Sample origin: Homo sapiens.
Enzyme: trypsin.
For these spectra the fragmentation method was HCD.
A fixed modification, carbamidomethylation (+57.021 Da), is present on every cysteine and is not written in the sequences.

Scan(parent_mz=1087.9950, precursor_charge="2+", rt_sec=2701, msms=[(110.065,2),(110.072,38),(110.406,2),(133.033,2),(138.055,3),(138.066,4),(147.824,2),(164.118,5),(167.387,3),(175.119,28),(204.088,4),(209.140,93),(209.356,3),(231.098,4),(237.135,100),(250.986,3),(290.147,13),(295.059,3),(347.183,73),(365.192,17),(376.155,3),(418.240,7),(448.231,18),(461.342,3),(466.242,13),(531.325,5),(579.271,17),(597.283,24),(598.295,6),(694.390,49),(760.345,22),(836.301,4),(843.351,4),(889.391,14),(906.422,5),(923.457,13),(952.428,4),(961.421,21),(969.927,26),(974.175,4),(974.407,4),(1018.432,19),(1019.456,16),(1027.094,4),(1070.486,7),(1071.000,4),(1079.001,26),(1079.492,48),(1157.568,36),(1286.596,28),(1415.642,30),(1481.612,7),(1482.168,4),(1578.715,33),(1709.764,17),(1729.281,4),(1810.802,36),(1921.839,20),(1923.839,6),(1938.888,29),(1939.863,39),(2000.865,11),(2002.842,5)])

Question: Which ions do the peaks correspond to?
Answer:
175.119: y1 +R
290.147: y2 +D
418.240: y3 +K
531.325: y4 +L
694.390: y5 +Y
923.457: y7 +ND
1157.568: y9 +AY
1286.596: y10 +E
1415.642: y11 +E
1578.715: y12 +Y
1709.764: y13 +M
1810.802: y14 +T
1938.888: y15 +Q
969.927: y15(2+)
1019.456: y16(2+) +V
237.135: b2 +HV
365.192: b3 +Q
466.242: b4 +T
597.283: b5 +M
760.345: b6 +Y
889.391: b7 +E
1018.432: b8 +E
1481.612: b12
2000.865: b16
906.422: y7-17
1921.839: y15-17
961.421: y15-17(2+)
347.183: b3-18
448.231: b4-18
579.271: b5-18
209.140: a2
1079.001: parent-18(2+)
1079.492: parent-17(2+)
110.072: immonium H

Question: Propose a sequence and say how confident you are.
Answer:
  HVQTMYEEAYNDYLKDR - 0.99

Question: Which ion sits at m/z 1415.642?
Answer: The annotation at m/z 1415.642 is y11, which stands for the last 11 residues (EEAYNDYLKDR), charge 1+.